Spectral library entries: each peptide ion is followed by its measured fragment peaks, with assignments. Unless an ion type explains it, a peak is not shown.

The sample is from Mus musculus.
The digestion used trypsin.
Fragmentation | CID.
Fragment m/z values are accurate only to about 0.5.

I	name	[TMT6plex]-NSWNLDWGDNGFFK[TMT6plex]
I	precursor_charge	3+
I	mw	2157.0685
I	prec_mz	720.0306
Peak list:
376.1 Th, 0.42 (y1)
377.0 Th, 0.09 (y1 M+1)
507.3 Th, 0.13 (y7(2+))
523.2 Th, 0.98 (y2)
524.2 Th, 0.28 (y2 M+1)
573.0 Th, 0.09 (b7(2+))
600.5 Th, 0.18 (y8(2+))
617.2 Th, 0.04 (b3)
659.3 Th, 0.06 (b9(2+))
670.2 Th, 0.15 (y3)
671.2 Th, 0.08 (y3 M+1)
727.2 Th, 0.09 (y4)
731.1 Th, 0.06 (b4)
745.0 Th, 0.68 (b11(2+))
809.4 Th, 0.19 (b12-18(2+))
818.6 Th, 1.00 (b12(2+))
891.8 Th, 0.25 (b13(2+))
959.2 Th, 0.14 (b6)
960.1 Th, 0.09 (b6 M+1)
1145.2 Th, 0.07 (b7)
//
Match confidence: confident

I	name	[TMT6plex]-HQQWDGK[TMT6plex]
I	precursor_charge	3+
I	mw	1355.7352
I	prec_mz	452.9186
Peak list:
159.0 Th, 0.05 (imm. W)
312.2 Th, 0.39 (b3(2+))
367.4 Th, 0.36 (y4(2+) or b1)
405.3 Th, 0.41 (b4(2+))
431.8 Th, 0.32 (y5(2+))
433.2 Th, 0.42 (y2)
447.0 Th, 1.00 (prec-18(3+))
462.7 Th, 0.50 (b5(2+))
478.1 Th, 0.02 (b2-17)
486.8 Th, 0.15 (y6-18(2+))
495.4 Th, 0.23 (y6(2+) or b2)
548.1 Th, 0.44 (y3)
549.1 Th, 0.09 (y3 M+1)
623.1 Th, 0.17 (b3)
624.1 Th, 0.04 (b3 M+1)
734.2 Th, 0.20 (y4)
735.2 Th, 0.05 (y4 M+1)
//
Match confidence: confident